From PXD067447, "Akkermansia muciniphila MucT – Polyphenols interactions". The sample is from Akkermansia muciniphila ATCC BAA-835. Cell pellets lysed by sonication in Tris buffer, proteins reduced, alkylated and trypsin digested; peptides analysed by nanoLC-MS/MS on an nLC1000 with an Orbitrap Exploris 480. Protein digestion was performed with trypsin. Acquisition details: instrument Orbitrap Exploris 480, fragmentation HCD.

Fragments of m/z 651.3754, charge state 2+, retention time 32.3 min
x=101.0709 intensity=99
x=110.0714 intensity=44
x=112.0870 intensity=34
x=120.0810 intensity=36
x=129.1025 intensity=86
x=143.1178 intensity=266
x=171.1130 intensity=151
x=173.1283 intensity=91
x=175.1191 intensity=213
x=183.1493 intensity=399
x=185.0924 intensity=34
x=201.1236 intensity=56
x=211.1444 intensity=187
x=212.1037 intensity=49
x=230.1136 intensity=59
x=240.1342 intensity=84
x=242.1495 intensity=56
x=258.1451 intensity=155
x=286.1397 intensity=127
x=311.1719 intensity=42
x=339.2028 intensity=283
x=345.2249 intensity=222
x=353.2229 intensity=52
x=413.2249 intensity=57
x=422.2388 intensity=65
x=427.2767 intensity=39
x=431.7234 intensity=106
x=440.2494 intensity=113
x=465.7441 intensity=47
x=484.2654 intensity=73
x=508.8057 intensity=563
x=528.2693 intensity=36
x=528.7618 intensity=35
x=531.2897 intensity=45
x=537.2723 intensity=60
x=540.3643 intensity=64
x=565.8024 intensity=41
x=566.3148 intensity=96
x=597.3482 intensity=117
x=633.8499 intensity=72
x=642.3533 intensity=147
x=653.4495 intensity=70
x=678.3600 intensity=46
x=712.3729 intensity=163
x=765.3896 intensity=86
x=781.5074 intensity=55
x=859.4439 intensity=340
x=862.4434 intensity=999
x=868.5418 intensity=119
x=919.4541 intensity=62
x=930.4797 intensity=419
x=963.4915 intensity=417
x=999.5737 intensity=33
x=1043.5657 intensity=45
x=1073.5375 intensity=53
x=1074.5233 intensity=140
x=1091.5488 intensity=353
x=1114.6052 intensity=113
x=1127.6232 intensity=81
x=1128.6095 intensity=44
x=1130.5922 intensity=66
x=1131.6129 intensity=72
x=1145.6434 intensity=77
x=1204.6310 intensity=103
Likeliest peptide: GIDMSQILLRR
How sure: 0.90
Monoisotopic mass: 1300.7285 Da
Error: +5.9 ppm
Cleavages seen: 3 of 10
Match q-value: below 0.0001
Organism: Akkermansia muciniphila
Precursor neutral mass: 1300.736 Da
Fragment assignments:
175.1191,y1
508.8057,y8 2+
566.3148,y9 2+
171.1130,b2
286.1397,b3
1127.6232,b10
427.2767,y3-NH3
540.3643,y4-NH3
653.4495,y5-NH3
781.5074,y6-NH3
868.5418,y7-NH3
999.5737,y8-NH3
1114.6052,y9-NH3
143.1178,a2
258.1451,a3
101.0709,imm Q
112.0870,imm R-NH3
Another precursor seems to contribute: GLSIAFDLATHR, 2+, precursor 650.85. Ions: y3 413.2249, y4 484.2654, y5 597.3482, y6 712.3729, y7 859.4439, y8 930.4797, y9 1043.5657, y10 1130.5922